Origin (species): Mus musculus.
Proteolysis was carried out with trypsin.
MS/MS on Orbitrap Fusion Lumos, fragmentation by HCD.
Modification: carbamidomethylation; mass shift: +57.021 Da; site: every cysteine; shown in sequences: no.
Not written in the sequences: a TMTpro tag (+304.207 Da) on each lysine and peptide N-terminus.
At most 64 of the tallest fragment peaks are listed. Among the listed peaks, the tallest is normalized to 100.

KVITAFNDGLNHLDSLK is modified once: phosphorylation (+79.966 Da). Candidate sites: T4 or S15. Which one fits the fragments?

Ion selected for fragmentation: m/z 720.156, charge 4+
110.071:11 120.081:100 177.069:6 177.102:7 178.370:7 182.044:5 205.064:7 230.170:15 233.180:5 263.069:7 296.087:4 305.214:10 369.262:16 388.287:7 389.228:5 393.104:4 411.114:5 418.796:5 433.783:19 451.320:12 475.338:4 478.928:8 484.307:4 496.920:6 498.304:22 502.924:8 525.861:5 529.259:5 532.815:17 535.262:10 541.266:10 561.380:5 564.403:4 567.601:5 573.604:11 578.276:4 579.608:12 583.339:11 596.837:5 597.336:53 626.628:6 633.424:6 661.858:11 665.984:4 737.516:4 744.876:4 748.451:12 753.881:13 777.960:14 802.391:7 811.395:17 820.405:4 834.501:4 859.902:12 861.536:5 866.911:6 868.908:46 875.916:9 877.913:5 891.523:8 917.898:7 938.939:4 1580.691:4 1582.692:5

Fits S15, not T4: b4^2 at 525.861, b9^2 at 777.960 and b11^2 at 891.523. Result: site S15, KVITAFNDGLNHLDS[+79.9663]LK.

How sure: confident
Peaks accounted for: {"110.071": "immonium H", "120.081": "immonium F", "305.214": "cleaved tag", "369.262": "b1^2", "418.796": "b2^2", "451.320": "y1", "475.338": "b3^2", "525.861": "b4^2", "561.380": "b5^2", "564.403": "y2", "633.424": "y3-H3PO4", "737.516": "b1", "748.451": "y4-H3PO4", "777.960": "b9^2", "834.501": "b10^2", "861.536": "y5-H3PO4", "891.523": "b11^2"}